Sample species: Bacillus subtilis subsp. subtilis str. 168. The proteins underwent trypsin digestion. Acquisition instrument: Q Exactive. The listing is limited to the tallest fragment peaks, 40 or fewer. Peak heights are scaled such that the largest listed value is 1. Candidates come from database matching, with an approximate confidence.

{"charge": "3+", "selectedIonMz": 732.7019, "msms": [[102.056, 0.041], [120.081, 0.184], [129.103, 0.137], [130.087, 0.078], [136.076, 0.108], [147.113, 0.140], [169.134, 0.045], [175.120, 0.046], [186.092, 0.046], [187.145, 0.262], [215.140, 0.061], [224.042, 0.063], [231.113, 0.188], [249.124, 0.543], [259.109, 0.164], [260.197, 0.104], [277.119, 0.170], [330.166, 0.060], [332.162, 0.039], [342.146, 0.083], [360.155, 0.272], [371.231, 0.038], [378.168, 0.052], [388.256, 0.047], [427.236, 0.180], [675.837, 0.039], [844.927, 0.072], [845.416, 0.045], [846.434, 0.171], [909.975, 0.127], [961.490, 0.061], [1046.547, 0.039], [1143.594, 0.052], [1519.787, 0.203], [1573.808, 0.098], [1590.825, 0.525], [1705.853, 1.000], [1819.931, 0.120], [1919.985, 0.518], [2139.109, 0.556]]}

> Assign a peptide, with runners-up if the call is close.
- EFTIDAGRYPSINTNEQLK	99%

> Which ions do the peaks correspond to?
y15 (1705.85); a2 (249.12); y14 (1590.83); y17 (1919.99); b3-H2O (360.16); internal TI-CO (187.15); y13 (1519.79); imm F (120.08); y7 (846.43); b2 (277.12); b2-H2O (259.11); y1 (147.11); y1-H2O (129.10); y16^2 (909.98); imm Y (136.08); y2 (260.20); y14-NH3 (1573.81); y1-NH3 (130.09); internal TI (215.14); internal TID (330.17); b3 (378.17); y10 (1143.59); y3 (388.26); a1 (102.06); y9 (1046.55); b12^2 (675.84); y3-NH3 (371.23)

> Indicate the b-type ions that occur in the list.
b2, b3 and b12.

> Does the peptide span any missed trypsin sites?
The number of missed sites is 1: after R8.

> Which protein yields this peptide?
SPbeta prophage-derived uncharacterized protein YokK (yokK, O31996), residues 12 to 30.

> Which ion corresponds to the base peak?
Ion y15 is the peak at m/z 1705.853: the last 15 residues (DAGRYPSINTNEQLK), charge 1+.